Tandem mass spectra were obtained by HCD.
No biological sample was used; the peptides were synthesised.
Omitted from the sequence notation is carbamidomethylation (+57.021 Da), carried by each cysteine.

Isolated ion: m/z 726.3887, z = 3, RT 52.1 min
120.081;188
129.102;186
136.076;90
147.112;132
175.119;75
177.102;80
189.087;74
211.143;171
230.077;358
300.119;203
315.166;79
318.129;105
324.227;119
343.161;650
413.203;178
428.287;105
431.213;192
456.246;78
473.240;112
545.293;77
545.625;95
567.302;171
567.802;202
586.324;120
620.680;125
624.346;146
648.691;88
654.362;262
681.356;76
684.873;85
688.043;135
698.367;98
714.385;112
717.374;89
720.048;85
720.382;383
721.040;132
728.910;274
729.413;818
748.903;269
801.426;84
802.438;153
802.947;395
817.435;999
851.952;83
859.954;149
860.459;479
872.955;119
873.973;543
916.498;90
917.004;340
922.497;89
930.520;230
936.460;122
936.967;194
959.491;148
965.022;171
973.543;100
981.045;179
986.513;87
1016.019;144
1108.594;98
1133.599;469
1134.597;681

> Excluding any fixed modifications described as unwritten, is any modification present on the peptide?
Negative.

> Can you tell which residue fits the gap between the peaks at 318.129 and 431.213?
The step is 113.084; leucine or isoleucine (L/I) has residue mass 113.084 and matches it.

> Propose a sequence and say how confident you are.
DTTLIHQIFGAYWRSQIK
Assignment confidence: secure, 99%
Other possibilities: n/a

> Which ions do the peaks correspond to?
147.11,y1
1108.59,y9
684.87,y11^2+
748.90,y12^2+
817.44,y13^2+
873.97,y14^2+
930.52,y15^2+
620.68,y15^3+
981.05,y16^2+
654.36,y16^3+
688.04,y17^3+
318.13,b3
431.21,b4
681.36,b6
922.50,b8
959.49,b16^2+
1016.02,b17^2+
129.10,y1-18
300.12,b3-18
413.20,b4-18
189.09,a2
720.38,precursor-18^3+
120.08,immonium F
136.08,immonium Y